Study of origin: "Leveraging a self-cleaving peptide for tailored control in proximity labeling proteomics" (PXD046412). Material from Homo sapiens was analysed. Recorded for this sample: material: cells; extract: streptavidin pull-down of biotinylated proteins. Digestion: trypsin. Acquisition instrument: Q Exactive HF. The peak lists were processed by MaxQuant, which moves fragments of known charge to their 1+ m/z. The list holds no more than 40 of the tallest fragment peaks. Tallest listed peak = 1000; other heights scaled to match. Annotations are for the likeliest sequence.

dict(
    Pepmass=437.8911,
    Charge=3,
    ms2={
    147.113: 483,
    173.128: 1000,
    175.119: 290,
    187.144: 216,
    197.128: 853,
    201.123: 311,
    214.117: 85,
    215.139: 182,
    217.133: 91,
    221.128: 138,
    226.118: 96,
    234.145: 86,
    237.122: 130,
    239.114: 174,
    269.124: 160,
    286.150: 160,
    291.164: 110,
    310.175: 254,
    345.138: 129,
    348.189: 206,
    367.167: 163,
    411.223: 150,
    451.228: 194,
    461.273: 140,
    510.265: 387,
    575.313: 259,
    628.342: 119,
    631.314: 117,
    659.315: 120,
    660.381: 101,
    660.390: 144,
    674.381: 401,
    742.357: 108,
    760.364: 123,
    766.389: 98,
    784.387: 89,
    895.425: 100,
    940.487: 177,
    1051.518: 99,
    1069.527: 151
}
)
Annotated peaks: y(1) +K at 147.113 | y(2) +Y at 310.175 | y(3) +T at 411.223 | y(6) +PFE at 784.387 | y(7) +R at 940.487 | y(8) +E at 1069.527 | b(7)²⁺ at 451.228 | y(8)-H2O at 1051.518 | b(4)-H2O at 510.265 | a(2) at 215.139
Candidate: EIERPFETYK, 99%
Modified residues: none
Theoretical neutral mass: 1310.6507 Da
Precursor mass error: +0.6 ppm
Intensity explained: 26%
Cleavages seen: 6 of 9
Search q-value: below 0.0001
Protein match: Proliferation marker protein Ki-67 (MKI67, P46013)
Taxon: Homo sapiens
Measured neutral mass: 1310.651 Da
Stretches of unproven order: E1-I2, P5-E7